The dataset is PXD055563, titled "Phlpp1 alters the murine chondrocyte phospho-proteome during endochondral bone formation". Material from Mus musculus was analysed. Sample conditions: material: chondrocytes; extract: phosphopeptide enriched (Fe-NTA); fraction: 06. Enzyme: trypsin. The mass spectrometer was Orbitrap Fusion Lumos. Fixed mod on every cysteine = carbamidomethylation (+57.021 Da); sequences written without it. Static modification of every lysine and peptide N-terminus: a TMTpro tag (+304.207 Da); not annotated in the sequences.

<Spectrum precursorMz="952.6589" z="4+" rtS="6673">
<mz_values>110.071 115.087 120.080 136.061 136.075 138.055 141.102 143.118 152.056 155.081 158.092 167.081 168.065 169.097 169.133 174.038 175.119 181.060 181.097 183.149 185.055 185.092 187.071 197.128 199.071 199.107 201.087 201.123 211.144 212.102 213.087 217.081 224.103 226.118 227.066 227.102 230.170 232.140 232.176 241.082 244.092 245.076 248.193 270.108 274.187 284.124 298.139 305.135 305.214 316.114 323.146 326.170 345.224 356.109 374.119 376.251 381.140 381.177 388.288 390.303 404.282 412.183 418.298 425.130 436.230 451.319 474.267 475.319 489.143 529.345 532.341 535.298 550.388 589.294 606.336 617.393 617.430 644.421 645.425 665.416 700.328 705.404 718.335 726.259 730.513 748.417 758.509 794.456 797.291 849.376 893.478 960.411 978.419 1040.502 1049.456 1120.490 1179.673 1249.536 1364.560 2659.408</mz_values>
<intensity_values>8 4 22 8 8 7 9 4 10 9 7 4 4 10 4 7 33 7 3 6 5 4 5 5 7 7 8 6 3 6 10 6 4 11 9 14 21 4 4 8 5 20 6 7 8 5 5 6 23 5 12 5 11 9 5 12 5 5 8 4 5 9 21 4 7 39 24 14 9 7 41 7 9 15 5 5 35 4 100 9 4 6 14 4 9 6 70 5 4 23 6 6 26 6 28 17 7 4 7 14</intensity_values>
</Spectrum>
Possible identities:
- LGGLLPAGGENGPEAT[+79.9663]DVS[+79.9663]DEDEAAEMEDEAVR (prob. 99%)
Modifications: phosphorylation on T16 and phosphorylation on S19
Elemental formula: C144[13C]7H242N38[15N]2O68P2S
Monoisotopic mass: 3806.6080 Da
Precursor mass error: -0.4 ppm
Matched intensity: 64%
Backbone bonds with an ion: 17 of 32
From protein: 1-phosphatidylinositol 4,5-bisphosphate phosphodiesterase delta-1 (Plcd1, Q8R3B1)
Location: 442-474
Residues whose order the peaks leave open: P6-E21
Fragment annotation:
141.102  int(PA-CO)
155.081  int(GP)
158.092  y1-NH3
169.097  int(PA)
175.119  y1
183.149  int(LP-CO)
187.071  int(GE)
199.107  int(PE-CO)
201.087  int(EA)
211.144  int(LP)
217.081  int(DE-CO)
226.118  int(PAG)
227.066  int(DE-H2O)
227.102  int(PE)
244.092  int(EN)
245.076  int(DE)
274.187  y2
284.124  int(GPE)
298.139  int(PEA)
305.214  intact tag
316.114  int(DEA)
345.224  y3
356.109  int(EDE-H2O)
374.119  int(EDE)
390.303  a1
412.183  int(PAGGE)
418.298  b1
474.267  y4
475.319  b2
489.143  int(DEDE)
532.341  b3
589.294  y5
617.430  a4
645.425  b4
700.328  y6-H2O
718.335  y6
730.513  a5
758.509  b5
849.376  y7
960.411  y8-H2O
978.419  y8
1049.456  y9
1120.490  y10
1249.536  y11
1364.560  y12